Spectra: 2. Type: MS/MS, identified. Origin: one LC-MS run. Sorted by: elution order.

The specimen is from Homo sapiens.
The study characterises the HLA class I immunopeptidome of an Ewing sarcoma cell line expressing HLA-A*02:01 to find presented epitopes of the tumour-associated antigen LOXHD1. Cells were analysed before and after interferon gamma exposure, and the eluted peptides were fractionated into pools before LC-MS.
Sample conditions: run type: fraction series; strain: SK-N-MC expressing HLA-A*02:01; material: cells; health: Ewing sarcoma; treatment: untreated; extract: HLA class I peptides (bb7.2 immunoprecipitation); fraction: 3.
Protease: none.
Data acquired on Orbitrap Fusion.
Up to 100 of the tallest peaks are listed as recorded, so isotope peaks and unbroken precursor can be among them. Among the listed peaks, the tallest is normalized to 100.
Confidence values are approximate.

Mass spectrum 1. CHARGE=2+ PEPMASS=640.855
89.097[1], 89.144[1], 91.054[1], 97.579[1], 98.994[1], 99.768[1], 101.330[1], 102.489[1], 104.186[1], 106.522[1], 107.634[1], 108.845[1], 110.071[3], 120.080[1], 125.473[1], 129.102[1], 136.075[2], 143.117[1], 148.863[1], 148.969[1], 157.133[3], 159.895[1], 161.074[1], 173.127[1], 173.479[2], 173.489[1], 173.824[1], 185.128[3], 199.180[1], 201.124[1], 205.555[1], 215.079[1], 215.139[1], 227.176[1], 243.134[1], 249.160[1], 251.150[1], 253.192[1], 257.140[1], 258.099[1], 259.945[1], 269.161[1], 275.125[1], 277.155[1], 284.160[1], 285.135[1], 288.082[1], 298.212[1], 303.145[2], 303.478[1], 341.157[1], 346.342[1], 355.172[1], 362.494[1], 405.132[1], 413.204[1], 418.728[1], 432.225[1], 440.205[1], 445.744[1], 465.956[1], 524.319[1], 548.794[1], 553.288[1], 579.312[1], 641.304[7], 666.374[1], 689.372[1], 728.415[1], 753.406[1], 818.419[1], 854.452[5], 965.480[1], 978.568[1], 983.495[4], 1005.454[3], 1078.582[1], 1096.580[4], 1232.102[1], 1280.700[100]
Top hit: ALLETSLLHHF
Assignment confidence: very strong
Formula: C60H93N15O16; Share of listed intensity explained: 79%
Peak annotations: 110.07 imm(H), 120.08 imm(F), 157.13 a2, 185.13 b2, 285.14 y2-H2O, 298.21 b3, 303.15 y2, 418.73 y7-H2O 2+, 440.21 y3, 548.79 y9 2+, 553.29 y4, 666.37 y5, 728.42 b7, 753.41 y6, 854.45 y7, 965.48 y8-H2O, 978.57 b9, 983.50 y8, 1096.58 y9, 1280.70 precursor

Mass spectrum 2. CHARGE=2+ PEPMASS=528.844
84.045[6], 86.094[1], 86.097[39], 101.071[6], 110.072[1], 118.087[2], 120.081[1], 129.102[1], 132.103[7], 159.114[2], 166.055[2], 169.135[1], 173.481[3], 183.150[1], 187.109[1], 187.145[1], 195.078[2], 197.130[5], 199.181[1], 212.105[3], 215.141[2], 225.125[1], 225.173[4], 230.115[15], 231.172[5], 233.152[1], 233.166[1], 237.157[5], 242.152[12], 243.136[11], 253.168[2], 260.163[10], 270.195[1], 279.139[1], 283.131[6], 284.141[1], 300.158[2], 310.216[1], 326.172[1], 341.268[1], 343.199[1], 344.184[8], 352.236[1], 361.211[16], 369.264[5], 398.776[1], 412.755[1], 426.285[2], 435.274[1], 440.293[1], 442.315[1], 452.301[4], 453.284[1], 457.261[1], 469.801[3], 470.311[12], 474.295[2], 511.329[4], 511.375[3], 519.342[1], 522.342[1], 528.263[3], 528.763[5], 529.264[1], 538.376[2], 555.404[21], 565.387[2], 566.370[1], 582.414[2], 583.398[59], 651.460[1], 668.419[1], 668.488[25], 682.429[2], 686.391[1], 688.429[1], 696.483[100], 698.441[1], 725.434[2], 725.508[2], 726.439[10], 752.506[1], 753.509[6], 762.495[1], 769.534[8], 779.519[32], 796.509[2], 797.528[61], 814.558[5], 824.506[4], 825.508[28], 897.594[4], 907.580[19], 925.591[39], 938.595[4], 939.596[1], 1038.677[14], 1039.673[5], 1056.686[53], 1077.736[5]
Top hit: RLVTLITQL
Assignment confidence: very strong
Formula: C48H89N13O13; Share of listed intensity explained: 77%
Peak annotations: 84.05 imm(Q-NH3), 86.10 imm(L/I), 101.07 imm(Q), 132.10 y1, 187.15 internal TL-CO, 197.13 internal TL-H2O, 212.11 internal TQ-H2O, 215.14 internal TL, 230.12 internal TQ, 242.15 y2-H2O, 243.14 y2-NH3, 253.17 b2-NH3, 260.16 y2, 270.20 b2, 341.27 a3, 343.20 y3-H2O, 344.18 y3-NH3, 352.24 b3-NH3, 361.21 y3, 369.26 b3, 442.32 a4, 452.30 b4-H2O, 453.28 b4-NH3, 470.31 b4, 474.30 y4, 555.40 a5, 565.39 b5-H2O, 566.37 b5-NH3, 583.40 b5, 668.49 a6, 688.43 y6, 696.48 b6, 769.53 a7, 779.52 b7-H2O, 797.53 b7, 897.59 a8, 907.58 b8-H2O, 925.59 b8, 1056.69 precursor